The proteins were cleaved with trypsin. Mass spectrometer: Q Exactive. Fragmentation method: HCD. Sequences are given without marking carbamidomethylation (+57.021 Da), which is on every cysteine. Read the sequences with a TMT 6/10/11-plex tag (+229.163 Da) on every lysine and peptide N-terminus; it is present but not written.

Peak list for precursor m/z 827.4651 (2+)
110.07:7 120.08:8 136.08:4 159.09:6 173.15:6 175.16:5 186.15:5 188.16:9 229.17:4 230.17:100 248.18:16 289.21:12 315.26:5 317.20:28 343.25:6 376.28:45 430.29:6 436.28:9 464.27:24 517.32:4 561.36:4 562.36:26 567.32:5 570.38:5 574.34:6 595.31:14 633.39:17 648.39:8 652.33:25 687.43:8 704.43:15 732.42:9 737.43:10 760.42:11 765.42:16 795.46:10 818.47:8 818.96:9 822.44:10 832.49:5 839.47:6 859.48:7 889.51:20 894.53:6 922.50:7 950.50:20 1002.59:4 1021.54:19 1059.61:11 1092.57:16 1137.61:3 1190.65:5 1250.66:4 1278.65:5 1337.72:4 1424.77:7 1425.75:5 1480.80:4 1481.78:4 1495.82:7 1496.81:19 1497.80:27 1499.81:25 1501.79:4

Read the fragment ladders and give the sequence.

The neutral mass of the precursor (m/z 827.4651, 2+) is 1652.916 Da.

Starting from water plus a proton (19.018), the y series reads from the C-terminus:
y1 376.28: +357.26 = K(+229.16)
y2 562.36: +186.08 = W
y3 633.39: +71.03 = A
y4 704.43: +71.04 = A
y5 832.49: +128.06 = Q
y6 889.51: +57.02 = G
y7 1002.59: +113.08 = L/I
y8 1059.61: +57.02 = G
y9 1190.65: +131.04 = M
y10 1337.72: +147.07 = F
Taking the last y ion from MH+ leaves 316.20 = S with the terminal +229.16

b series | from N-terminus | start H+ (1.007):
b1 317.20: +316.19 = S with the terminal +229.16
b2 464.27: +147.07 = F
b3 595.31: +131.04 = M
b4 652.33: +57.02 = G
b5 765.42: +113.09 = L/I
b6 822.44: +57.02 = G
b7 950.50: +128.06 = Q
b8 1021.54: +71.04 = A
b9 1092.57: +71.03 = A
b10 1278.65: +186.08 = W
Final b -> MH+ less water: 357.26 = K(+229.16)

The peptide in the match is SFMGLGQAAWK, at 1652.911 Da by calculation. Note that the steps do not separate L from I.

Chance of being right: 0.99
What each peak is: {"376.28": "y1", "562.36": "y2", "633.39": "y3", "704.43": "y4", "832.49": "y5", "889.51": "y6", "1002.59": "y7", "1059.61": "y8", "1190.65": "y9", "1337.72": "y10", "317.20": "b1", "464.27": "b2", "595.31": "b3", "652.33": "b4", "765.42": "b5", "822.44": "b6", "950.50": "b7", "1021.54": "b8", "1092.57": "b9", "1278.65": "b10", "289.21": "a1", "436.28": "a2", "567.32": "a3", "737.43": "a5", "922.50": "a7", "1250.66": "a10", "120.08": "Imm-F", "159.09": "Imm-W", "230.17": "cleaved tag"}